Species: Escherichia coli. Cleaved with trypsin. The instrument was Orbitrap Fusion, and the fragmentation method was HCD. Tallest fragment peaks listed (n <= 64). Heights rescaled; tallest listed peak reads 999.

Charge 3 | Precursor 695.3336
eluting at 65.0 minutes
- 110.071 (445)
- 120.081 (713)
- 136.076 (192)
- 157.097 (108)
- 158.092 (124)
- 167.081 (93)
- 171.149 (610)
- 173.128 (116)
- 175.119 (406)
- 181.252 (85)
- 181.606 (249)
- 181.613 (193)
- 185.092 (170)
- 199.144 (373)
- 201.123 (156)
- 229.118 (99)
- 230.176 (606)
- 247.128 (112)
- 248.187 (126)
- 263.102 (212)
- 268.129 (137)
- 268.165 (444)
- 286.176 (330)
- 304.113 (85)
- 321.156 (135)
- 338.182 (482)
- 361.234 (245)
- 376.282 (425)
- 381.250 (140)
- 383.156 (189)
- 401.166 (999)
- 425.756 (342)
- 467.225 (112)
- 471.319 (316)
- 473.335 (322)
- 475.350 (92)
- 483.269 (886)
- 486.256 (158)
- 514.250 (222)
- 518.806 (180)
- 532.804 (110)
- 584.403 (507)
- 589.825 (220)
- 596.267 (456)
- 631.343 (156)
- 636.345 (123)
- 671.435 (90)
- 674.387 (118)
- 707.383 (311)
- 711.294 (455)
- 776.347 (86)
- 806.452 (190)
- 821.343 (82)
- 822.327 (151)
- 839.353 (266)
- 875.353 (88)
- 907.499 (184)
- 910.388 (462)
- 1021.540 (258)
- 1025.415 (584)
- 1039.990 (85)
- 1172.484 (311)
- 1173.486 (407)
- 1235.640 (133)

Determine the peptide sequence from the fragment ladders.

From precursor m/z 695.3336 and charge 3+, the neutral mass comes to 2082.979 Da.

y-ion ladder, read starting at the C-terminus, from H2O plus a proton (19.018):
y1 175.119: +156.101 = R
y2 338.182: +163.063 = Y
y3 467.225: +129.043 = E
y4 596.267: +129.042 = E
y5 711.294: +115.027 = D
y6 839.353: +128.059 = Q
y7 910.388: +71.035 = A
y8 1025.415: +115.027 = D
y9 1172.484: +147.069 = F
From: last y ion; to: whole peptide (MH+); difference: 911.50 = an unread stretch

b ions read from the N-terminal end; the starting point is a proton (1.007):
b2 199.144: +198.137 = maybe V + V
b3 286.176: +87.032 = S

From b 286.176, y 1172.484 and the neutral mass: 626.33 = an unread stretch

What the steps support is [198.137]S[626.33]FDAQDEEYR; they leave the rest open.

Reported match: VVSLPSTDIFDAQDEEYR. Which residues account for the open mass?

- VV: calculated 198.137, observed 198.137
- LPSTDI: calculated 626.328, observed 626.33
Whole peptide: calculated 2082.975 Da, measured 2082.979.

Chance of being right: 99%
Marked peaks: internal PSTD 401.166 | immonium F 120.081 | a2 171.149 | y8 1025.415 | y2 338.182 | y7 910.388 | y4 596.267 | y5 711.294 | b3-H2O 268.165 | y9 13C 1173.486 | y1 175.119 | b2 199.144 | b3 286.176 | y9 1172.484 | y6 839.353 | internal PSTDI 514.250 | immonium Y 136.076 | y6-NH3 822.327 | b4-H2O 381.250 | y2-NH3 321.156 | y1-NH3 158.092 | y3 467.225 | internal STD 304.113 | y6-H2O 821.343